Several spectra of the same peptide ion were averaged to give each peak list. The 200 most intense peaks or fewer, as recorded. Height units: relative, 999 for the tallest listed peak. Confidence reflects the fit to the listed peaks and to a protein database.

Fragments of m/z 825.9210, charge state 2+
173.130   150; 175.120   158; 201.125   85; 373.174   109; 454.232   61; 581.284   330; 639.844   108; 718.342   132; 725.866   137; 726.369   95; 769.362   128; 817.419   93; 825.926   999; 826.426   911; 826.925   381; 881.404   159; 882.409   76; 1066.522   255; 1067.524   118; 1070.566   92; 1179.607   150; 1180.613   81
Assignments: y1 +R at 175.120 | y5 at 581.284 | y6 +H at 718.342 | y7 +Y at 881.404 | y9 +GK at 1066.522 | y10 +L at 1179.607 | y11^2 +V at 639.844 | y13^2 +GD at 725.866 | b2 +TV at 201.125 | b4 +GD at 373.174 | b10 at 1070.566 | b5-18 at 454.232 | a2 at 173.130 | prec-17^2 at 817.419 | prec^2 at 825.926 | y13^2 isotope at 726.369 | prec^2 isotope at 826.426 | prec^2 2nd isotope at 826.925 | y7 isotope at 882.409 | y9 isotope at 1067.524 | y10 isotope at 1180.613
Proposed sequence: TVGDVLGKYHPHGDR
Reliability: 99%
Modified residues: none
Elemental formula: C72H111N23O22
Theoretical neutral mass: 1649.8274 Da
Matched intensity: 97%
Bonds covered: 8 of 14
Stretches of unproven order: T1-V2, G3-D4, G7-K8, P11-D14

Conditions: Species sampled: Escherichia coli. The technique used to fragment the peptides was HCD.